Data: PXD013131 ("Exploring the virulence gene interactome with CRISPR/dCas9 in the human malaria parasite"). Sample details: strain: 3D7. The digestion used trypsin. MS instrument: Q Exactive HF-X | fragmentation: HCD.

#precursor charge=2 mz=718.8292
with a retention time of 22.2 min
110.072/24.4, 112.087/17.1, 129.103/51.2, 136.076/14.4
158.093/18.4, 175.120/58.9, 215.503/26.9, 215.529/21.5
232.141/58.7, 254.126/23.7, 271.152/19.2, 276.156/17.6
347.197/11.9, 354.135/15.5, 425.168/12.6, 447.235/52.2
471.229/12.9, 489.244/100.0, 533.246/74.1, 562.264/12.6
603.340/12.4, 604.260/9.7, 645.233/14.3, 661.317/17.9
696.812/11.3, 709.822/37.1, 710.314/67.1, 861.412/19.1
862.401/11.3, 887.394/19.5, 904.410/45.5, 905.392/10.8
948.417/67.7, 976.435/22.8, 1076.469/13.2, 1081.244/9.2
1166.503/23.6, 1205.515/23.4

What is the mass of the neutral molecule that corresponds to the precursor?
1435.644 Da = 2 × (m/z − 1.00728).

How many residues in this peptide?
Length: 12 residues.

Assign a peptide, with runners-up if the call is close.
NRFDQTADQEGR
Certainty: very strong, 99%

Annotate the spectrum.
489.244 [y4], 533.246 [b4], 948.417 [b8], 710.314 [prec-NH3++], 175.120 [y1], 232.141 [y2], 904.410 [y8], 709.822 [prec-H2O++], 254.126 [b2-NH3], 1166.503 [y10], 1205.515 [b10], 887.394 [y8-NH3], 271.152 [b2], 158.093 [y1-NH3], 661.317 [b5], 112.087 [Imm-R-NH3], 1076.469 [b9], 471.229 [y4-H2O], 604.260 [y5]

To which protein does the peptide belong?
Casein kinase I (CK1, Q8IHZ9), residues 308 to 319.

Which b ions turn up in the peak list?
b2, b4, b5, b8, b9 and b10.

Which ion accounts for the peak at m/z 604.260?
Peak at m/z 604.260, assigned y5: the last 5 residues (DQEGR), charge 1+.